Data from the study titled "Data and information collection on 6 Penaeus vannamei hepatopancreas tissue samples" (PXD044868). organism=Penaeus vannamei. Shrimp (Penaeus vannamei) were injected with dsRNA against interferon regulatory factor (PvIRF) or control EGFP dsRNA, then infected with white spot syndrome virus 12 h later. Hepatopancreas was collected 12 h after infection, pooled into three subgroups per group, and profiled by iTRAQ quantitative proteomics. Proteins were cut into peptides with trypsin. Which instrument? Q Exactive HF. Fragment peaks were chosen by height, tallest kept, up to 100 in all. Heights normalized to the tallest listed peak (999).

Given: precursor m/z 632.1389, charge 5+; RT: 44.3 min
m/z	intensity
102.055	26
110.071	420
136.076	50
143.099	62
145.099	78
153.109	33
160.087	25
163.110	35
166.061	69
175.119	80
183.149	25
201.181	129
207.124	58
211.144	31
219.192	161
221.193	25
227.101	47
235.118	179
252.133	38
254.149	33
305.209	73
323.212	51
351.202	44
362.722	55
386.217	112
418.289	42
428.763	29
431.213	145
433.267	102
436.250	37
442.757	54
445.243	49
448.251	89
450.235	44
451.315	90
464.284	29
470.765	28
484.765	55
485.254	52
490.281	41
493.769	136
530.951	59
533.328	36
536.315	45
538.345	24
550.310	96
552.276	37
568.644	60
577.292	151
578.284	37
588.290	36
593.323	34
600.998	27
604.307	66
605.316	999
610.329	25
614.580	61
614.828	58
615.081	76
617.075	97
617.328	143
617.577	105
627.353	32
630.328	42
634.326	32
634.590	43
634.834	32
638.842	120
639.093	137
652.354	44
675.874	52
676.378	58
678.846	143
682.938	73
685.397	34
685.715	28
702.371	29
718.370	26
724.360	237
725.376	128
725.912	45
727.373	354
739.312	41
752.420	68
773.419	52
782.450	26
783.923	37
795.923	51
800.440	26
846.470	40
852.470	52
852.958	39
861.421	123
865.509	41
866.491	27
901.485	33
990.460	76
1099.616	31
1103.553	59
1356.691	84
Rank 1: [iTRAQ8plex]-QGDPHGK[iTRAQ8plex]FDLPPGVLEHFETATR
Chance of being right: 0.99
Close rivals: -
Modifications: an iTRAQ 8-plex tag on the N-terminus and an iTRAQ 8-plex tag on K7
Chemical formula: C128[13C]14H218N38[15N]2O41
Backbone bonds with an ion: 16 of 22
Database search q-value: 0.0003
Measured neutral mass: 3155.658 Da
Fragment ions:
175.12 → y1
448.25 → y4
577.29 → y5
724.36 → y6
861.42 → y7
431.21 → y7++
990.46 → y8
1103.55 → y9
552.28 → y9++
630.33 → y11++
1356.69 → y12
678.85 → y12++
727.37 → y13++
485.25 → y13+++
783.92 → y14++
773.42 → y18+++
433.27 → b1
605.32 → b3
702.37 → b4
795.92 → b9++
530.95 → b9+++
852.47 → b10++
568.64 → b10+++
601.00 → b11+++
652.35 → b13+++
718.37 → y13-H2O++
588.29 → b3-NH3
183.15 → int LP-CO
207.12 → int PH-CO
211.14 → int LP
235.12 → int PH
252.13 → int PPG
254.15 → int PGV
351.20 → int PPGV
464.28 → int PPGVL
752.42 → int GK[iTRAQ8plex]FD
102.06 → immonium E
110.07 → immonium H